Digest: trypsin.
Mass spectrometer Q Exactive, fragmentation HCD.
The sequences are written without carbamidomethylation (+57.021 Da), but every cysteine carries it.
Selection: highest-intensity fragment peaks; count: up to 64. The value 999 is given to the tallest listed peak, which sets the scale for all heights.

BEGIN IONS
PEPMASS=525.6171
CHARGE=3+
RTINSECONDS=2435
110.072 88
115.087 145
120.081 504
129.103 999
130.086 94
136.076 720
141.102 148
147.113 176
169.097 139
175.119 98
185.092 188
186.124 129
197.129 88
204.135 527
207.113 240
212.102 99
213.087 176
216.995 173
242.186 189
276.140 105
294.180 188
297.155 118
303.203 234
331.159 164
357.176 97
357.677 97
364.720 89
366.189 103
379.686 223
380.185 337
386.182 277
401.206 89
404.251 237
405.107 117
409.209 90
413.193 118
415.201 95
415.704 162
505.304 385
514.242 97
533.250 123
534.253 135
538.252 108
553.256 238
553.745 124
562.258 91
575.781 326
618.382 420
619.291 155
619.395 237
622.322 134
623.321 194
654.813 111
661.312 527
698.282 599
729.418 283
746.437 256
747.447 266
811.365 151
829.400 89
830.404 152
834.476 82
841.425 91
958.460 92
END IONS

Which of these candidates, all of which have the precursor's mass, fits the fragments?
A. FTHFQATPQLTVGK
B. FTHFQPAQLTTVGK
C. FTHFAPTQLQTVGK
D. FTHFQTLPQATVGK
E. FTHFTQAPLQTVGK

B, FTHFQPAQLTTVGK.

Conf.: 0.99
Ions assigned:
mz,ion
147.113,y1 +K
204.135,y2 +G
303.203,y3 +V
404.251,y4 +T
505.304,y5 +T
618.382,y6 +L
746.437,y7 +Q
386.182,b3 +FTH
533.250,b4 +F
661.312,b5 +Q
331.159,b5^2+
379.686,b6^2+ +P
829.400,b7 +A
415.201,b7^2+
129.103,y1-H2O
130.086,y1-NH3
186.124,y2-H2O
729.418,y7-NH3
364.720,y7-H2O^2+
297.155,QPA internal
413.193,HFQ internal
514.242,THFQ internal
110.072,immonium H
120.081,immonium F